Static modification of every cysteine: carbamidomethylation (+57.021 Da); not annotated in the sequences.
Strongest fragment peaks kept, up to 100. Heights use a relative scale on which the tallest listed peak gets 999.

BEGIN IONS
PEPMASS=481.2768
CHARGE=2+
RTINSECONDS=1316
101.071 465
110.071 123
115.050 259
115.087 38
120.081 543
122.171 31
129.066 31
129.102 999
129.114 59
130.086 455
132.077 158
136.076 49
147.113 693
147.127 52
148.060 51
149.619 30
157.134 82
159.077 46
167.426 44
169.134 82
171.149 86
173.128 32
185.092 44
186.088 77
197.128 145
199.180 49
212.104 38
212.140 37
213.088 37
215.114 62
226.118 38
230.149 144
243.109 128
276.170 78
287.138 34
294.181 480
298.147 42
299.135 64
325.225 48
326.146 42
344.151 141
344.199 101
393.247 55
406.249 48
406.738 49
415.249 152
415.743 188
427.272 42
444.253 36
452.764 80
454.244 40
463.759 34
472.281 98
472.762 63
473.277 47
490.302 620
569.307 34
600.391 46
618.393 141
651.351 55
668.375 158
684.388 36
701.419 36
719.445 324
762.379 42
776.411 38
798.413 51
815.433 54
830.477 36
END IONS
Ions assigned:
* 147.113 = y1 +K
* 294.181 = y2 +F
* 393.247 = y3 +V
* 490.302 = y4 +P
* 618.393 = y5 +K
* 719.445 = y6 +T
* 452.764 = y8++ +GQ
* 115.050 = b2 +GG
* 243.109 = b3 +Q
* 344.151 = b4 +T
* 569.307 = b6 +KP
* 668.375 = b7 +V
* 815.433 = b8 +F
* 129.102 = y1-H2O
* 130.086 = y1-NH3
* 276.170 = y2-H2O
* 473.277 = y4-NH3
* 830.477 = y7-NH3
* 415.249 = y7-H2O++
* 415.743 = y7-NH3++
* 444.253 = y8-NH3++
* 326.146 = b4-H2O
* 454.244 = b5-H2O
* 651.351 = b7-NH3
* 798.413 = b8-NH3
* 215.114 = a3
* 472.762 = precursor-NH3++
* 169.134 = internal-PV-CO
* 186.088 = internal-GQ
* 197.128 = internal-PV
* 212.140 = internal-TK-H2O
* 230.149 = internal-TK
* 325.225 = internal-KPV
* 344.199 = internal-PVF
* 101.071 = immonium Q
* 120.081 = immonium F
Candidate peptides:
1. GGQTKPVFK | firm, 99%
Modifications: none; Calculated mass: 960.5393 Da; Precursor mass error: -0.2 ppm; Intensity explained: 80%; Measured neutral mass: 960.539 Da; Peptide ends: one end was not made by the enzyme

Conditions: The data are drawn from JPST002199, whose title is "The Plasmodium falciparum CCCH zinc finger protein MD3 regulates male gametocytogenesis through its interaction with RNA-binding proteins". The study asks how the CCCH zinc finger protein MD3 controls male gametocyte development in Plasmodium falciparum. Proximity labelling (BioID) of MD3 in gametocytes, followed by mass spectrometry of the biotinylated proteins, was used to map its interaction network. The enzyme used for digestion was trypsin. The fragments were produced by HCD.